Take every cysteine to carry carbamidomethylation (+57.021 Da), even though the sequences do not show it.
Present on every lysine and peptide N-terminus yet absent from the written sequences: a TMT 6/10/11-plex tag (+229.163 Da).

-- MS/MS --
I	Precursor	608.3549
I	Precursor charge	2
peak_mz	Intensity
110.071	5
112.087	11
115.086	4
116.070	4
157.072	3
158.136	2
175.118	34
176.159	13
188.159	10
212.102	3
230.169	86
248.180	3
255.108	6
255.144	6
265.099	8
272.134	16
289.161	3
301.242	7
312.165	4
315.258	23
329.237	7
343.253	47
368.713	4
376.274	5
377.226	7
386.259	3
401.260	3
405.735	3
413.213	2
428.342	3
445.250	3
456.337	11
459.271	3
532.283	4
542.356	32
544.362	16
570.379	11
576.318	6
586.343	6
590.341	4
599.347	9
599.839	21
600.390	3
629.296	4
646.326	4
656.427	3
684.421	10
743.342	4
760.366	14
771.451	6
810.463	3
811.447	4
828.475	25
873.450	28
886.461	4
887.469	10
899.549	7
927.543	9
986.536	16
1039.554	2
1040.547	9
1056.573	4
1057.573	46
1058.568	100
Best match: LINNSGVNR (99%)
PTMs: only the fixed ones
Theoretical neutral mass: 1214.6934 Da
Precursor mass error: +1.5 ppm
Share of listed intensity explained: 52%
Bond coverage: 8 of 8
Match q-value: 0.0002
Protein's organism: Nematostella vectensis
Neutral mass: 1214.695 Da
Fragment assignments: 230.169 = intact tag; 343.253 = b1; 175.118 = y1; 873.450 = y8; 828.475 = b6; 315.258 = a1; 599.839 = prec-NH3^2; 272.134 = y2-NH3; 760.366 = y7; 456.337 = b2; 112.087 = imm R-NH3; 570.379 = b3; 684.421 = b4; 927.543 = b7; 599.347 = prec-H2O^2; 899.549 = a7; 771.451 = b5; 532.283 = y5; 629.296 = y6-NH3; 743.342 = y7-NH3; 646.326 = y6; 811.447 = b6-NH3; 289.161 = y2; 428.342 = a2; 445.250 = y4; 810.463 = b6-H2O; 656.427 = a4

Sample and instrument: Biological source: Nematostella vectensis. Sample details: material: decellularized mesoglea (extracellular matrix). Digested with trypsin. Mass spectrometer: Q Exactive.